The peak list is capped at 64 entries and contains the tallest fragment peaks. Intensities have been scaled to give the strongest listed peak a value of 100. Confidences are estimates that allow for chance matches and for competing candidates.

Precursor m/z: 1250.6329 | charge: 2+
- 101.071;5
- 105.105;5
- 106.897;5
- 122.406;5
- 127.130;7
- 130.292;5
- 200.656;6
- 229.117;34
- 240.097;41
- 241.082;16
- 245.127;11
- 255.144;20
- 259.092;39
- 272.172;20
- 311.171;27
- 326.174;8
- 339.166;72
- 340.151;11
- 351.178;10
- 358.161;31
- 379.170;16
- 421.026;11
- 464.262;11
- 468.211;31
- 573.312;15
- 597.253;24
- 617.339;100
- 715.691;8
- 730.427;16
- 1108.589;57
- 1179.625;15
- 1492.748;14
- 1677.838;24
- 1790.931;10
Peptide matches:
1. (-17.03)-QQVEEIIGQGQQAPSGHIPFTPR - 99%
Calculated mass: 2499.2506 Da
Error: +0.2 ppm
Matched intensity: 87%
Bonds covered: 12 of 22
Source protein: ATP-dependent Clp protease ATP-binding subunit (KCV87_18850, A0AA45R1E7)
Residues: 61-83
Protein's organism: Actinosynnema pretiosum
Residues the ladder does not order: Q1-Q2, G8-Q9, G10-Q12, P14-H17, P19-T21, P22-R23
Peak identities:
| m/z | ion |
|---|---|
| 617.339 | y5 |
| 339.166 | b3 |
| 1108.589 | y10 |
| 240.097 | b2 |
| 259.092 | int(EE) |
| 229.117 | int(VE) |
| 358.161 | int(VEE) |
| 468.211 | b4 |
| 311.171 | a3 |
| 1677.838 | y16 |
| 597.253 | b5 |
| 272.172 | y2 |
| 255.144 | y2-NH3 |
| 241.082 | int(EE-H2O) |
| 730.427 | y6 |
| 379.170 | int(PSGH) |
| 1179.625 | y11 |
| 1492.748 | y14 |
| 340.151 | int(VEE-H2O) |
| 245.127 | int(PF) |
| 1790.931 | y17 |
| 101.071 | immonium Q |

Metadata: Organism(s): Actinosynnema pretiosum. The protease used was trypsin. Fragmentation: HCD; instrument: Orbitrap Fusion Lumos.